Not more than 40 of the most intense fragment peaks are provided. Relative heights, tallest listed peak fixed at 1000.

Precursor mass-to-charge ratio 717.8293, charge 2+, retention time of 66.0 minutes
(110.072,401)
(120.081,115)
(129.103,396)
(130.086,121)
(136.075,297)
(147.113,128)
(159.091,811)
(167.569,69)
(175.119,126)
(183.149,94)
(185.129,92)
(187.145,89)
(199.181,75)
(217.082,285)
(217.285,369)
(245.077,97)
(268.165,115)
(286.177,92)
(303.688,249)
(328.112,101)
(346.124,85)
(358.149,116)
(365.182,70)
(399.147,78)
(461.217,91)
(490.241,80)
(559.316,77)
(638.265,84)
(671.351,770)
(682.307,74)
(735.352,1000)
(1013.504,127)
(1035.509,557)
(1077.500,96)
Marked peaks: 147.11 y1 +K, 365.18 y3 +M(+15.99)A, 735.35 y6 +PIC(+57.02), 1077.50 y9 +DNL, 358.15 b3 +NGW, 129.10 y1-18, 130.09 y1-17, 461.22 y4-64, 671.35 y6-64, 1013.50 y9-64, 159.09 W immonium
Proposed peptides:
1. NGWDNLPIC(+57.02)M(+15.99)AK: 90%
Theoretical neutral mass: 1433.6432 Da; Mass error: +0.6 ppm; Backbone bonds with an ion: 4 of 11; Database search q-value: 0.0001; Taxon: Streptococcus mutans

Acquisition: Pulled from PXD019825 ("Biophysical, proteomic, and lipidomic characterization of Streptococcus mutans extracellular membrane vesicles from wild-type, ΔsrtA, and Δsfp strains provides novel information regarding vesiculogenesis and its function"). The sample was prepared from Streptococcus mutans serotype C. Streptococcus mutans wild type and deletion mutants of sortase A and the 4'-phosphopantetheinyl transferase Sfp were compared. These runs are the proteomes of cytoplasmic membrane preparations from each strain. The design tests how the gene deletions change the membrane proteome. Sample conditions: material: cytoplasmic membrane; medium: Terleckyj defined medium; genotype: wild type. The peptides result from digestion with trypsin. Acquired on Q Exactive HF.